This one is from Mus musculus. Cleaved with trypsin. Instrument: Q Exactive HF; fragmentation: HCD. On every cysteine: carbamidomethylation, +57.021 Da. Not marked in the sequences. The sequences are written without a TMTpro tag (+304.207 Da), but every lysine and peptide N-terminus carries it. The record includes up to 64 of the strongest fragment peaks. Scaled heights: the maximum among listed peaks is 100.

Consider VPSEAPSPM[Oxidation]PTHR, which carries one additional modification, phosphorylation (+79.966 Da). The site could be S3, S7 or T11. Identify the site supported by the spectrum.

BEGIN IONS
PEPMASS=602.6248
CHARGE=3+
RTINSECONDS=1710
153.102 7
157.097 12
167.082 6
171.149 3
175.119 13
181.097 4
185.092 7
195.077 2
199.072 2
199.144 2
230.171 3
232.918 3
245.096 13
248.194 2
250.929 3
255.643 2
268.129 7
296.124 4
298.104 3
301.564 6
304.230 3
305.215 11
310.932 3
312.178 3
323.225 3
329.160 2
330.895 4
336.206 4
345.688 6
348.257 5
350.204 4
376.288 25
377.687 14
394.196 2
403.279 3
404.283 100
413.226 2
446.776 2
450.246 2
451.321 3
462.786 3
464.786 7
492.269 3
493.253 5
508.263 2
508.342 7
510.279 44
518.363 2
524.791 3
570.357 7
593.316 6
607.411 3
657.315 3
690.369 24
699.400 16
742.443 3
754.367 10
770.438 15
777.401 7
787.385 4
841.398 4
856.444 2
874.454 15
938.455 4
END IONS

The ion evidence from y7 at 841.398 and y8 at 938.455 matches a modified S3 and not a modification on S7. Take y6 2+ at 377.687, y4 at 510.279 and y6 at 754.367: this evidence fits S3 and not T11. With the modification at S3, the peptide reads VPS[Phospho]EAPSPM[Oxidation]PTHR.

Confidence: confident
Peak assignments: int(PS-CO) = 157.10; int(PS-H2O) = 167.08; y1 = 175.12; int(PS) = 185.09; int(PM[Oxidation]) = 245.10; y4 2+ = 255.64; whole tag = 305.22; y2 = 312.18; y5 2+ = 329.16; y6-CH4SO 2+ = 345.69; a1 = 376.29; y6 2+ = 377.69; b1 = 404.28; y3 = 413.23; y4-H2O = 492.27; y4-NH3 = 493.25; y4 = 510.28; b3-H3PO4 = 570.36; y5-CH4SO = 593.32; y5 = 657.32; y6-CH4SO = 690.37; b4-H3PO4 = 699.40; y6 = 754.37; b5-H3PO4 = 770.44; y7-CH4SO = 777.40; y7 = 841.40; y8-CH4SO = 874.45; y8 = 938.46